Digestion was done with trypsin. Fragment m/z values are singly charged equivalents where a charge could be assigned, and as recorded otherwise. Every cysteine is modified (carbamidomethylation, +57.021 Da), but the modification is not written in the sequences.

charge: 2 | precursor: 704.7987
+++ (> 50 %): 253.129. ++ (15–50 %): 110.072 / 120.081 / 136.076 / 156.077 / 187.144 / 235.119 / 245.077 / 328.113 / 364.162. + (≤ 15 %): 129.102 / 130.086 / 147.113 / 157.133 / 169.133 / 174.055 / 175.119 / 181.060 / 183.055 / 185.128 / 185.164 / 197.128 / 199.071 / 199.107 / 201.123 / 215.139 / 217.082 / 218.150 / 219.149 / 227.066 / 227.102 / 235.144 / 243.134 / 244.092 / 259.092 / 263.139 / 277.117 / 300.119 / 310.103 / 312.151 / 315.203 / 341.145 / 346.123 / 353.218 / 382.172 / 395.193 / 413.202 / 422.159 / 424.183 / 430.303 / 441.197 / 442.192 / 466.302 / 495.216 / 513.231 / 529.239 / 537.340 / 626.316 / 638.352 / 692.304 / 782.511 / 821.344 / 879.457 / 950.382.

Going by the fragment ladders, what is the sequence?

A precursor at m/z 704.7987 with charge 2+ means a neutral mass of 1407.583 Da.

In the y series, reading runs from the C-terminus and begins at water plus a proton (19.018):
y1 156.077: +137.059 = H
y2 253.129: +97.052 = P
y3 382.172: +129.043 = E
y4 529.239: +147.067 = F
y5 692.304: +163.065 = Y
y6 821.344: +129.040 = E
y7 950.382: +129.038 = E
End of the y ladder to MH+: 458.21 = unidentified residues

For the b series, read from the N-terminus and start from a proton (1.007):
b2 245.077: +244.070 = possibly D + E, or M(+15.99) + P
b3 346.123: +101.046 = T

The complement of y 950.382 lies 113.09 from b 346.123: L/I

Combined: [gap 244.070]TLEEYFEPH. These steps give only the mass of each gap. L is written for L/I.

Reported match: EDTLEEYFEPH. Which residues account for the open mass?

- ED: calculated 244.070, observed 244.070
The peptide's calculated mass is 1407.583 Da.

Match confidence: firm
Peaks accounted for:
immonium H	110.072
immonium F	120.081
immonium Y	136.076
y1	156.077
internal-TL-CO	187.144
internal-TL-H2O	197.128
internal-EP-CO	199.107
internal-TL	215.139
a2	217.082
b2-H2O	227.066
internal-EP	227.102
y2-H2O	235.119
internal-LE	243.134
b2	245.077
y2	253.129
internal-EE	259.092
internal-FE	277.117
b3-H2O	328.113
b3	346.123
y3-H2O	364.162
y3	382.172
b4-H2O	441.197
y4	529.239
y5	692.304
y6	821.344
y7	950.382